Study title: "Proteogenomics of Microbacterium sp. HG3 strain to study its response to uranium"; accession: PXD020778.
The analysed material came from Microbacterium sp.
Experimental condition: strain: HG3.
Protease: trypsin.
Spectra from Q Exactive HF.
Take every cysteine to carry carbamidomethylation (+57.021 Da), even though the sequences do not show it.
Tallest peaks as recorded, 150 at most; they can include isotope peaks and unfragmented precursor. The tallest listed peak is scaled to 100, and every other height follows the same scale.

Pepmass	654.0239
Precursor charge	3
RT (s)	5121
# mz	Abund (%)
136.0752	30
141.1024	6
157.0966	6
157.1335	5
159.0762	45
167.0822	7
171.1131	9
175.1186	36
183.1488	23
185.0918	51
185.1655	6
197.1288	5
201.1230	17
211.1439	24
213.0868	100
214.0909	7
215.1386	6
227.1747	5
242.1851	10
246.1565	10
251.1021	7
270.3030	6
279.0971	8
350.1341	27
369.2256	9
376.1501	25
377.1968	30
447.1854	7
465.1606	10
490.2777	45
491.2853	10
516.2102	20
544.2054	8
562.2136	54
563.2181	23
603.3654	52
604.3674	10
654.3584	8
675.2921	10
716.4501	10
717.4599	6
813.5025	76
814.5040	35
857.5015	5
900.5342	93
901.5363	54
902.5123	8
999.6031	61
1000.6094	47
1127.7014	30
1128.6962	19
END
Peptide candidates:
1. ASPDYADIKVSPLLIMAR: 99%
PTMs: none | Molecular formula: C88H146N22O26S | Calculated monoisotopic mass: 1959.0499 Da | Precursor mass error: -0.0 ppm | Observed mass: 1959.050 Da | Residues whose order the peaks leave open: A1-S2, P3-I8
Assignments:
136.0752 immonium Y
157.0966 internal SP-CO
159.0762 b2
167.0822 internal SP-H2O
175.1186 y1
183.1488 internal PL-CO
185.0918 internal SP
211.1439 internal PL
213.0868 internal PD
214.0909 internal PD isotope
227.1747 internal LL
242.1851 internal IK
246.1565 y2
251.1021 internal DY-CO
279.0971 internal DY
350.1341 internal DYA
376.1501 internal PDY
377.1968 y3
447.1854 internal PDYA
465.1606 internal DYAD
490.2777 y4
491.2853 y4 isotope
516.2102 b5-H2O
562.2136 internal PDYAD
563.2181 internal PDYAD isotope
603.3654 y5
604.3674 y5 isotope
716.4501 y6
717.4599 y6 isotope
813.5025 y7
814.5040 y7 isotope
900.5342 y8
901.5363 y8 isotope
999.6031 y9
1000.6094 y9 isotope
1127.7014 y10
1128.6962 y10 isotope